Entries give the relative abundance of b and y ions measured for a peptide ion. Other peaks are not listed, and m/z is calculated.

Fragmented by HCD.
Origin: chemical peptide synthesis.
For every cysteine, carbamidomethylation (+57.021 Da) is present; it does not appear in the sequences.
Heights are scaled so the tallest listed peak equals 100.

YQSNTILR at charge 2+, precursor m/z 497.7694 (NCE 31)
* 175.119 | 24 [y1]
* 288.203 | 12 [y2]
* 292.129 | 25 [b2]
* 379.161 | 2 [b3]
* 401.287 | 5 [y3]
* 416.238 | 2 [y7 2+]
* 502.335 | 6 [y4]
* 616.378 | 12 [y5]
* 703.410 | 100 [y6]
* 831.468 | 13 [y7]

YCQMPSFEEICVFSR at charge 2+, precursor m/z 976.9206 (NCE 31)
* 175.119 | 2 [y1]
* 262.151 | 2 [y2]
* 324.101 | 26 [b2]
* 409.219 | 5 [y3]
* 452.160 | 34 [b3]
* 508.288 | 2 [y4]
* 583.200 | 6 [b4]
* 668.318 | 6 [y5]
* 685.824 | 7 [y11 2+]
* 781.403 | 7 [y6]
* 910.445 | 8 [y7]
* 1039.488 | 8 [y8]
* 1186.556 | 6 [y9]
* 1273.588 | 6 [y10]
* 1370.641 | 100 [y11]
* 1501.681 | 12 [y12]
* 1629.740 | 4 [y13]

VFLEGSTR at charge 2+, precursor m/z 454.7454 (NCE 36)
* 175.119 | 16 [y1]
* 247.144 | 24 [b2]
* 276.167 | 1 [y2]
* 420.220 | 54 [y4]
* 549.263 | 57 [y5]
* 662.347 | 100 [y6]
* 809.415 | 23 [y7]

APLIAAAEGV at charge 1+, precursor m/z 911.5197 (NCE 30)
* 118.086 | 2 [y1]
* 169.097 | 22 [b2]
* 282.181 | 94 [b3]
* 304.150 | 8 [y3]
* 375.187 | 6 [y4]
* 395.265 | 96 [b4]
* 446.225 | 3 [y5]
* 466.302 | 100 [b5]
* 517.262 | 6 [y6]
* 537.340 | 88 [b6]
* 608.377 | 37 [b7]
* 630.346 | 5 [y7]
* 737.419 | 21 [b8]
* 794.441 | 8 [b9]

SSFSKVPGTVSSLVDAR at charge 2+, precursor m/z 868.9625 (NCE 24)
* 246.156 | 10 [y2]
* 322.140 | 2 [b3]
* 409.172 | 7 [b4]
* 537.267 | 13 [b5]
* 551.299 | 1 [y11 2+]
* 636.335 | 54 [b6]
* 664.880 | 3 [y13 2+]
* 708.396 | 3 [y14 2+]
* 733.388 | 1 [b7]
* 747.400 | 2 [y7]
* 781.930 | 3 [y15 2+]
* 990.525 | 1 [b10]
* 1004.537 | 2 [y10]
* 1101.590 | 100 [y11]
* 1200.658 | 14 [y12]
* 1328.753 | 2 [y13]
* 1491.769 | 6 [b15]

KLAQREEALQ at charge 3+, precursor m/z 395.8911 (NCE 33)
* 147.076 | 100 [y1]
* 242.186 | 4 [b2]
* 260.160 | 6 [y2]
* 363.716 | 7 [b6 2+]
* 428.238 | 69 [b7 2+]
* 463.756 | 98 [b8 2+]
* 520.298 | 15 [b9 2+]
* 597.383 | 3 [b5]
* 726.426 | 1 [b6]
* 855.468 | 15 [b7]
* 926.505 | 28 [b8]

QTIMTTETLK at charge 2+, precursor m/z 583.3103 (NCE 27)
* 147.113 | 29 [y1]
* 230.114 | 24 [b2]
* 260.197 | 7 [y2]
* 343.198 | 7 [b3]
* 361.245 | 11 [y3]
* 412.215 | 8 [y7 2+]
* 468.757 | 5 [y8 2+]
* 474.238 | 6 [b4]
* 490.287 | 8 [y4]
* 519.281 | 4 [y9 2+]
* 591.335 | 40 [y5]
* 692.383 | 100 [y6]
* 823.423 | 88 [y7]
* 936.507 | 52 [y8]
* 1019.508 | 2 [b9]
* 1037.555 | 10 [y9]

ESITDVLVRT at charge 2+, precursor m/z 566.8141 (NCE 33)
* 217.082 | 13 [b2]
* 276.167 | 15 [y2]
* 330.166 | 4 [b3]
* 375.235 | 15 [y3]
* 488.319 | 39 [y4]
* 587.388 | 41 [y5]
* 702.414 | 58 [y6]
* 803.462 | 100 [y7]
* 916.546 | 13 [y8]

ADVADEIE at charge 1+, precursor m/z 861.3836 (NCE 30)
* 148.060 | 19 [y1]
* 187.071 | 26 [b2]
* 261.145 | 23 [y2]
* 286.140 | 100 [b3]
* 357.177 | 27 [b4]
* 472.204 | 39 [b5]
* 601.246 | 61 [b6]
* 714.330 | 12 [b7]

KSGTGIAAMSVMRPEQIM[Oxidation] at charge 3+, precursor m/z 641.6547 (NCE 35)
* 166.053 | 100 [y1]
* 216.134 | 3 [b2]
* 273.156 | 1 [b3]
* 279.137 | 26 [y2]
* 308.177 | 3 [b7 2+]
* 343.695 | 2 [b8 2+]
* 374.203 | 2 [b4]
* 431.225 | 3 [b5]
* 544.309 | 11 [b6]
* 615.346 | 15 [b7]
* 633.291 | 6 [y5]
* 645.836 | 10 [b13 2+]
* 686.383 | 21 [b8]
* 758.884 | 12 [b15 2+]
* 789.392 | 4 [y6]
* 817.424 | 5 [b9]
* 822.913 | 27 [b16 2+]
* 879.456 | 5 [b17 2+]
* 904.456 | 5 [b10]
* 920.433 | 10 [y7]
* 1003.524 | 3 [b11]
* 1019.501 | 3 [y8]
* 1106.533 | 4 [y9]

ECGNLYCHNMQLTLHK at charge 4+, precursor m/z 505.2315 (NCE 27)
* 147.113 | 18 [y1]
* 249.655 | 3 [y4 2+]
* 284.172 | 21 [y2]
* 290.081 | 5 [b2]
* 306.197 | 10 [y5 2+]
* 397.256 | 17 [y3]
* 427.878 | 11 [y10 3+]
* 461.145 | 5 [b4]
* 482.232 | 49 [y11 3+]
* 498.303 | 52 [y4]
* 519.927 | 35 [y12 3+]
* 561.298 | 31 [y9 2+]
* 574.229 | 10 [b5]
* 574.716 | 9 [b9 2+]
* 576.948 | 47 [y14 3+]
* 611.388 | 50 [y5]
* 630.292 | 10 [y15 3+]
* 640.236 | 5 [b10 2+]
* 641.313 | 100 [y10 2+]
* 722.845 | 87 [y11 2+]
* 739.446 | 11 [y6]
* 779.387 | 33 [y12 2+]
* 870.487 | 4 [y7]
* 984.530 | 11 [y8]

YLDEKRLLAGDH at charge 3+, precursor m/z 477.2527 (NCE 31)
* 156.077 | 82 [y1]
* 271.104 | 6 [y2]
* 277.155 | 9 [b2]
* 328.125 | 7 [y3]
* 391.219 | 2 [y7 2+]
* 392.182 | 3 [b3]
* 399.162 | 10 [y4]
* 403.214 | 1 [b6 2+]
* 455.267 | 19 [y8 2+]
* 512.246 | 3 [y5]
* 519.788 | 23 [y9 2+]
* 577.302 | 100 [y10 2+]
* 625.330 | 10 [y6]
* 633.844 | 46 [y11 2+]
* 637.841 | 5 [b11 2+]
* 909.526 | 1 [y8]

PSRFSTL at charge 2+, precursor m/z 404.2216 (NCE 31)
* 132.102 | 35 [y1]
* 185.092 | 2 [b2]
* 233.150 | 16 [y2]
* 244.634 | 4 [b4 2+]
* 288.150 | 15 [b5 2+]
* 338.674 | 5 [b6 2+]
* 341.193 | 15 [b3]
* 488.262 | 8 [b4]
* 575.294 | 29 [b5]
* 623.351 | 9 [y5]
* 676.341 | 24 [b6]
* 710.383 | 100 [y6]